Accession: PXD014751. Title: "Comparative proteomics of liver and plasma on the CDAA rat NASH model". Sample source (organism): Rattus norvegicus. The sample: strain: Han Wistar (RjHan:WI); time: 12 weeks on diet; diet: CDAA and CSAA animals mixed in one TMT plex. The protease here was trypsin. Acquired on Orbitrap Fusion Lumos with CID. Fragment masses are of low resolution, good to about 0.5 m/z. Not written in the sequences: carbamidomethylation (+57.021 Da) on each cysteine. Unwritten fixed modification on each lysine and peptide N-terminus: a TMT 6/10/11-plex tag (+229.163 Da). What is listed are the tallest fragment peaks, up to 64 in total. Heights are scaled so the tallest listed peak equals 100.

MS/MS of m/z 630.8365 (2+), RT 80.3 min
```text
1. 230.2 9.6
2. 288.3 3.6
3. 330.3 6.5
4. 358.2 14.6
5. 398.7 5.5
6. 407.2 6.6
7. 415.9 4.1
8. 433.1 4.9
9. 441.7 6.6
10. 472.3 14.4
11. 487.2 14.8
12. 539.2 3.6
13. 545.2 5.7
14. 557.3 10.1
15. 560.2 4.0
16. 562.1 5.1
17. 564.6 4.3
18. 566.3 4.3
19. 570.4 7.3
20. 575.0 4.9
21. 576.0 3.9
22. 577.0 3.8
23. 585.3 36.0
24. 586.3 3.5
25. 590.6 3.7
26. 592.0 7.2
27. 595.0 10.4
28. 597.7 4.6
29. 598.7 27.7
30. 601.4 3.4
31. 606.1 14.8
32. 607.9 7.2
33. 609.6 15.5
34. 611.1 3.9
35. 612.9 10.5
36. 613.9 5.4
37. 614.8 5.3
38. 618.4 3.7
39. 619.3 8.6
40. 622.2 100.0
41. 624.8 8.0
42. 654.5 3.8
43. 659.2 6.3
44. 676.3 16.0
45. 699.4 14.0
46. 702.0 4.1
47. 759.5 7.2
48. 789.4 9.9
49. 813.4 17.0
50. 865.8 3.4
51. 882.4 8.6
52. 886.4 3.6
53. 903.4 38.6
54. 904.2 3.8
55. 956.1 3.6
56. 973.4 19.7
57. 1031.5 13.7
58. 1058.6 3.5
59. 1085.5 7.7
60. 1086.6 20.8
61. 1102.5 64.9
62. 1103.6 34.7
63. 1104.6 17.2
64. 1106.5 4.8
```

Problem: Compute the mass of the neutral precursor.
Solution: From (m/z − 1.00728) × 2 we get 1259.658 Da.

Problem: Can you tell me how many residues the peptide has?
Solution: Residue count: 8.

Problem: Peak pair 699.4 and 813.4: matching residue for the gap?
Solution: A difference of 114.0 is observed; it matches asparagine (N), residue mass 114.0.

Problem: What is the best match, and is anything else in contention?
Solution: QNINNCLR - confident

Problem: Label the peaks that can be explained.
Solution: {"y2": 288.3, "a1": 330.3, "b1": 358.2, "b2": 472.3, "y4-NH3": 545.2, "a3": 557.3, "b3": 585.3, "b3 isotope": 586.3, "precursor-H2O++": 622.2, "y5-NH3": 659.2, "y5": 676.3, "b4": 699.4, "y6": 789.4, "b5": 813.4, "y7-NH3": 886.4, "y7": 903.4, "y7 isotope": 904.2, "b6": 973.4, "b7": 1086.6}

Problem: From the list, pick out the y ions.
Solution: y2, y5, y6 and y7.

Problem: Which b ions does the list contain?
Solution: b1, b2, b3, b4, b5, b6 and b7.

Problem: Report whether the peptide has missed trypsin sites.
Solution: No.

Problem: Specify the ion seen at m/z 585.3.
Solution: m/z 585.3, ion b3, the first 3 residues (QNI), charge 1+.